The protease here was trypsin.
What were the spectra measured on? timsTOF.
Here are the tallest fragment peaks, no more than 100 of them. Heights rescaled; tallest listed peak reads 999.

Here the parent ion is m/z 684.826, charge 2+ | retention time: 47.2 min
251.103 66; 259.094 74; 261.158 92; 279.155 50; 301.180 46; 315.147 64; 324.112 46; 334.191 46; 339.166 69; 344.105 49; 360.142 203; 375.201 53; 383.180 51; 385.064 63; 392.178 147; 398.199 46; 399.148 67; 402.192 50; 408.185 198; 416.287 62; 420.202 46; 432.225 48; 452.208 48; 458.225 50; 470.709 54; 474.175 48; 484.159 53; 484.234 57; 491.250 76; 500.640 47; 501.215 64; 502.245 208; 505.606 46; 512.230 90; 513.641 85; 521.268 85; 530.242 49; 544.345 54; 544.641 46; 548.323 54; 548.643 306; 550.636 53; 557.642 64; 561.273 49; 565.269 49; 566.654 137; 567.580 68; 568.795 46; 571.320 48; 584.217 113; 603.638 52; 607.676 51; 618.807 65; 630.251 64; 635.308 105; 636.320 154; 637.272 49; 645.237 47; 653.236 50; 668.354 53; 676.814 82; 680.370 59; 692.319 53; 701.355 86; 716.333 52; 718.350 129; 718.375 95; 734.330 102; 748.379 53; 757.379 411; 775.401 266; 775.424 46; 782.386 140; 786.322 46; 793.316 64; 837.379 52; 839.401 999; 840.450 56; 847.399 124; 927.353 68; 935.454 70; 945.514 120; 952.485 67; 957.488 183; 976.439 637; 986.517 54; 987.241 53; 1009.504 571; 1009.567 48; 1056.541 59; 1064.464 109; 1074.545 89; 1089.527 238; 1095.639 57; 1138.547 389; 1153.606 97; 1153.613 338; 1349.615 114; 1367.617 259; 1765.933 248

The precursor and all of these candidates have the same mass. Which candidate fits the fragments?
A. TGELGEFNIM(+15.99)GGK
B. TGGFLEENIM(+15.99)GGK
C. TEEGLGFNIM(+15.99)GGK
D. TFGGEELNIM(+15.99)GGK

Which one? C, TEEGLGFNIM(+15.99)GGK.

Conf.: 0.99
Matched peaks: y3 261.158; b3 360.142; FNI internal 375.201; y7-NH3++ 383.180; b4-H2O 399.148; y4 408.185; y8++ 420.202; a5 502.245; b5-H2O 512.230; y5 521.268; b5 530.242; y11-NH3++ 561.273; y6-CH4SO 571.320; y6 635.308; b7-H2O 716.333; b7 734.330; y8-CH4SO 775.401; y7 782.386; y8 839.401; y9-NH3 935.454; y10-CH4SO 945.514; y9 952.485; y10 1009.504; y11-CH4SO 1074.545; y11 1138.547